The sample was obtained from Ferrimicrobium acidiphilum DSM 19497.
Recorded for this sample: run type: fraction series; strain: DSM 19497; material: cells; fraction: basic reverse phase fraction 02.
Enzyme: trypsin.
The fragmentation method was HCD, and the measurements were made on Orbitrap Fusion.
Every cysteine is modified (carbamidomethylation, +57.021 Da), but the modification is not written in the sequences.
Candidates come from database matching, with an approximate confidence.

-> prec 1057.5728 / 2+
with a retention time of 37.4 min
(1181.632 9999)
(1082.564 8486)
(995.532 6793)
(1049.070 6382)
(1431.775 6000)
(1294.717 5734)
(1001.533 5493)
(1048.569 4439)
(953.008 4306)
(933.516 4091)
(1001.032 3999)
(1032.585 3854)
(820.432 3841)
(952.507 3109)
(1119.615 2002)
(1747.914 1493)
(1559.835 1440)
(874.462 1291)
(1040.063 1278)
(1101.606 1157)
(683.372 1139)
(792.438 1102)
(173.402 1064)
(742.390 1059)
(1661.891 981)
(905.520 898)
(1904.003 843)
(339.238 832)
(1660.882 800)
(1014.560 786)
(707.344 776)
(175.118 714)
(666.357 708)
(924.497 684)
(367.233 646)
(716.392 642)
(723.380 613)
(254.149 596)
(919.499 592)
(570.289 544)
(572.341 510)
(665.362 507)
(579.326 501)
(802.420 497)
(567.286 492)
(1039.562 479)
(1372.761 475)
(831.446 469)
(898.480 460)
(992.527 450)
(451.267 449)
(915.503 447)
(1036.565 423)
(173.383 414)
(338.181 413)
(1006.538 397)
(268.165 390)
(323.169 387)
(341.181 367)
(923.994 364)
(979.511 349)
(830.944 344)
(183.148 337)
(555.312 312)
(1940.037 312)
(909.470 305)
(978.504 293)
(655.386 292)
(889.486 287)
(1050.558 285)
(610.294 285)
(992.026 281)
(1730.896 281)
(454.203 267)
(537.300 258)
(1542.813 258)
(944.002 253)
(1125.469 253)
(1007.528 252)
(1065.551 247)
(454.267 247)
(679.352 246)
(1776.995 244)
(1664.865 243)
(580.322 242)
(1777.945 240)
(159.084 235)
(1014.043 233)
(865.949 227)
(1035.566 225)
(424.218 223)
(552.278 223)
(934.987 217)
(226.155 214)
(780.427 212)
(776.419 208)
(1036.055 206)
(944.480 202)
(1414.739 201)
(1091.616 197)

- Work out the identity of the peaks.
  y1 = 175.118, a2 = 183.148, int PGV = 254.149, b3 = 268.165, y2 = 338.181, a4 = 339.238, int PGVS = 341.181, b4 = 367.233, y3 = 451.267, int STQH = 454.203, b5 = 454.267, b6-H2O = 537.300, b6 = 555.312, int PGVSTQ = 570.289, y4 = 579.326, b7-H2O = 665.362, b7 = 683.372, y12²⁺ = 716.392, y5 = 742.390, y13²⁺ = 780.427, a8 = 792.438, b8-H2O = 802.420, b8 = 820.432, y14²⁺ = 830.944, y14²⁺+i = 831.446, y15-NH3²⁺ = 865.949, y15²⁺ = 874.462, y7 = 898.480, a9 = 905.520, b9-H2O = 915.503, y16²⁺ = 923.994, y16²⁺+i = 924.497, b9 = 933.516, y17²⁺ = 952.507, y17²⁺+i = 953.008, y8-NH3 = 978.504, y8-NH3+i = 979.511, y18-H2O²⁺ = 992.026, y18-NH3²⁺ = 992.527, y8 = 995.532, y18²⁺ = 1001.032, y18²⁺+i = 1001.533, b10 = 1032.585, precursor-H2O²⁺ = 1048.569, precursor-NH3²⁺ = 1049.070, y9 = 1082.564, a11 = 1091.616, b11-H2O = 1101.606, b11 = 1119.615, y10 = 1181.632, y11 = 1294.717, b14 = 1372.761, y12-NH3 = 1414.739, y12 = 1431.775, y13-NH3 = 1542.813, y13 = 1559.835, y14 = 1660.882, y14+i = 1661.891, y15-NH3 = 1730.896, y15 = 1747.914, y17 = 1904.003, b18 = 1940.037

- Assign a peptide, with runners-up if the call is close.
  LPGVSTQHIVSPGVYQLYR (prob. 99%)

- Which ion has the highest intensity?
  The signal at m/z 1181.632 is annotated y10: the last 10 residues (VSPGVYQLYR), charge 1+.

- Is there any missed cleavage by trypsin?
  None present.

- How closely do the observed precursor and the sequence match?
  Calculated m/z 1057.5733 implies an error of -0.5 ppm.